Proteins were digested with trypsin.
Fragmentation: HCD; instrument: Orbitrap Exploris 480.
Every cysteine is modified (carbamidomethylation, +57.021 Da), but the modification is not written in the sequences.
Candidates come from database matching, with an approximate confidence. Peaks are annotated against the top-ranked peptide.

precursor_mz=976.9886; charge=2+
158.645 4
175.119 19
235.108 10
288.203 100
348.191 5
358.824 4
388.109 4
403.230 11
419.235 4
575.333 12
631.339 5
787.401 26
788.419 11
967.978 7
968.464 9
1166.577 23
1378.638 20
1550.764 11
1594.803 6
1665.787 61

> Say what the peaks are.
y1 +R at 175.119, y2 +I at 288.203, y3 +D at 403.230, y5 +LD at 631.339, y10 at 1166.577, y12 +PD at 1378.638, b2 +AY at 235.108, b3 +L at 348.191, b4 +A at 419.235, b5 +R at 575.333, b7 +PD at 787.401, b14 at 1550.764, b15 +D at 1665.787, prec-H2O++ at 967.978, prec-NH3++ at 968.464

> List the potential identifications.
AYLARPDFGTTELDDIR, probability 0.99

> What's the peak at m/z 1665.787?
The peak at m/z 1665.787 is b15: the first 15 residues (AYLARPDFGTTELDD), charge 1+.

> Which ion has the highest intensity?
mz=288.203; ion=y2; description=the last 2 residues (IR), charge 1+

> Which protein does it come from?
Short-chain alcohol dehydrogenases SDR (Rmet_1035, Q1LPK5), residues 238 to 254.